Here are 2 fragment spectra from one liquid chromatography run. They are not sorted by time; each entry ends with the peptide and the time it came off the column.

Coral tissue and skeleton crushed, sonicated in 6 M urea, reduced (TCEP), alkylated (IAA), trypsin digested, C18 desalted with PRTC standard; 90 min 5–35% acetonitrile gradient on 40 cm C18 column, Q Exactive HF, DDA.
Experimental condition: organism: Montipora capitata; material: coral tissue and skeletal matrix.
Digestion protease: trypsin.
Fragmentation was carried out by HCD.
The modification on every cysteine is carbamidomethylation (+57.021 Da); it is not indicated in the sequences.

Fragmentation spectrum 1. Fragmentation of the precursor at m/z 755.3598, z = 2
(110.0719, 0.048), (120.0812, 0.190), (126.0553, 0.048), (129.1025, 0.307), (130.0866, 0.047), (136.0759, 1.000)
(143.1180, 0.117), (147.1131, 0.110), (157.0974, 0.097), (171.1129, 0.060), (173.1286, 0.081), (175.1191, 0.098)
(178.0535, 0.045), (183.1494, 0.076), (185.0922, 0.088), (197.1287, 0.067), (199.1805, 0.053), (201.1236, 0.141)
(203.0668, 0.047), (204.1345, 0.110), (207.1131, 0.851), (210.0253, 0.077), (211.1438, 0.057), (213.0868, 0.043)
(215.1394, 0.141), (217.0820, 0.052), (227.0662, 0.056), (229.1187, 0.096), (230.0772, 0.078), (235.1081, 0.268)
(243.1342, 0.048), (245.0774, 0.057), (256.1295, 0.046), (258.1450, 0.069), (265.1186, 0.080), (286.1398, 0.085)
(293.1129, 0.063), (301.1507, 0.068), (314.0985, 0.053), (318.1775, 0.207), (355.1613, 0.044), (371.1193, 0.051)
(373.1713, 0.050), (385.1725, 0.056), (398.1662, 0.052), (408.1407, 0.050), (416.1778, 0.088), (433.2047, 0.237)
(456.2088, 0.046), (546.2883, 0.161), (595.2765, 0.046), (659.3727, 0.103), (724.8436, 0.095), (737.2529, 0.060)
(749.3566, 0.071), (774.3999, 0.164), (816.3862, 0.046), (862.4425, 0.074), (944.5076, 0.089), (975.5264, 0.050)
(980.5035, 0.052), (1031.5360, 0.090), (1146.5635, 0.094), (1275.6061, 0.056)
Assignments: y1 = 147.1131, y2 = 204.1345, y3 = 318.1775, y4 = 433.2047, y5 = 546.2883, y6 = 659.3727, y7 = 774.3999, y9 = 944.5076, y10 = 1031.5360, y11 = 1146.5635, y12 = 1275.6061, b2 = 235.1081, y1-H2O = 129.1025, y1-NH3 = 130.0866, y3-NH3 = 301.1507, y4-NH3 = 416.1778, a2 = 207.1131, GI-CO internal = 143.1180, GI internal = 171.1129, ID-CO internal = 201.1236, DS internal = 203.0668, ED-CO internal = 217.0820, ED-H2O internal = 227.0662, ID internal = 229.1187, DN internal = 230.0772, ED internal = 245.0774, SGI internal = 258.1450, YE-CO internal = 265.1186, GID internal = 286.1398, YE internal = 293.1129, DSGI internal = 373.1713, YED internal = 408.1407, imm(Y) = 136.0759
Candidate: AYEDSGIDLLDNGK
Estimated confidence: 99%
tR = 78.4 min

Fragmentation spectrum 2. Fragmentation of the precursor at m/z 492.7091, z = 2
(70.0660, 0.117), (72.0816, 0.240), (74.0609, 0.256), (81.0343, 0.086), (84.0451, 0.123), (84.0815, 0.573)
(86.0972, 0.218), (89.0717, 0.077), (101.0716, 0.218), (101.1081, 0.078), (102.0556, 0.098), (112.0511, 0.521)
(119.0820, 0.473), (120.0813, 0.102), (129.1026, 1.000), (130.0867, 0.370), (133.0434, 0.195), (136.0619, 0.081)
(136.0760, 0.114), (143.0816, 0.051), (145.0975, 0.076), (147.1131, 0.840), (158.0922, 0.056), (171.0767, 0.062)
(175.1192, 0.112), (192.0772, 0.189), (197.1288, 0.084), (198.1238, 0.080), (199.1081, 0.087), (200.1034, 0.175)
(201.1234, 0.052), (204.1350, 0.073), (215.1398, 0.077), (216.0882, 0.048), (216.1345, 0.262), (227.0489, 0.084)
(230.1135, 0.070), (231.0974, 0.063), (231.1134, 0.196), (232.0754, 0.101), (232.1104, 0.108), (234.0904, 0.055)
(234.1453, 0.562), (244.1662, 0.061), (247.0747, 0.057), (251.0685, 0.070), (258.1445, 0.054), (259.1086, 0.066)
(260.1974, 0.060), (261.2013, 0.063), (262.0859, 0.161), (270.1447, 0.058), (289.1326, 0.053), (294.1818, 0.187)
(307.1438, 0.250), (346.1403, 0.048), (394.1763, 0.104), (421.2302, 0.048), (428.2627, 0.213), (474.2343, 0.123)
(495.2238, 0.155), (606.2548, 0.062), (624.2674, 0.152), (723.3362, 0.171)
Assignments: y1 = 147.1131, y2 = 307.1438, y3 = 394.1763, y4 = 495.2238, y5 = 624.2674, y6 = 723.3362, b2 = 262.0859, y1-H2O = 129.1026, y1-NH3 = 130.0867, y2-H2O = 289.1326, y5-H2O = 606.2548, a1 = 74.0609, a2 = 234.0904, imm(V) = 72.0816, imm(E-H2O) = 84.0451, imm(K-NH3) = 84.0815, imm(K) = 101.1081, imm(E) = 102.0556, imm(C(cam)) = 133.0434
Candidate: TCVETSCK
Estimated confidence: 99%
tR = 25.9 min